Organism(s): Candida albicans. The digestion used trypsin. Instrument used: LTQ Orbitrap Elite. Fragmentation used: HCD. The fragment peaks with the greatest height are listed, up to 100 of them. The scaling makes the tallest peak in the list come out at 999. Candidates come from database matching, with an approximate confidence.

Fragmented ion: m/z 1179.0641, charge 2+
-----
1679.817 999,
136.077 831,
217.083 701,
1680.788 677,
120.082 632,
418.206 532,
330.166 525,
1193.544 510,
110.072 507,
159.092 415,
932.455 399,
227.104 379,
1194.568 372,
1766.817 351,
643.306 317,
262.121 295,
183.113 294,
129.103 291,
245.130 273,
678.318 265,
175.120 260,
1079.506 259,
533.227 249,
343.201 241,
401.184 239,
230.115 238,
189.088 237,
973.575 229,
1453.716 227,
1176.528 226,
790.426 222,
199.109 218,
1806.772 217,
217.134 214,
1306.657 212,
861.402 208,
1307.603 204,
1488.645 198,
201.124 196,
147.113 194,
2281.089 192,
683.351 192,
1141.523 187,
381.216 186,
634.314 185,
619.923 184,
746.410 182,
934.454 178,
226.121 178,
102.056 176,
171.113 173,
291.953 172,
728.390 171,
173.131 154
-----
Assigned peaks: y1 +R 175.120; y3 +NE 418.206; y4 +D 533.227; y7 +QSI 861.402; y8 +A 932.455; y9 +F 1079.506; y10 +N 1193.544; y11 +L 1306.657; y12 +F 1453.716; y14 +PE 1679.817; y15 +S 1766.817; b2 +SE 217.083; b3 +I 330.166; b6 +FNS 678.318; y3-NH3 401.184; y10-NH3 1176.528; a2 189.088; int SI-CO 173.131; int SI-H2O 183.113; int PE-CO 199.109; int SI 201.124; int PE 227.104; int FN 262.121; Imm-E 102.056; Imm-F 120.082
Leading candidate: SEIFNSPEFLNFAQSIDNER (0.99)
Theoretical neutral mass: 2356.0972 Da
Mass error: +7.0 ppm
Intensity explained: 53%
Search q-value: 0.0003
Taxon: Candida albicans
Observed mass: 2356.114 Da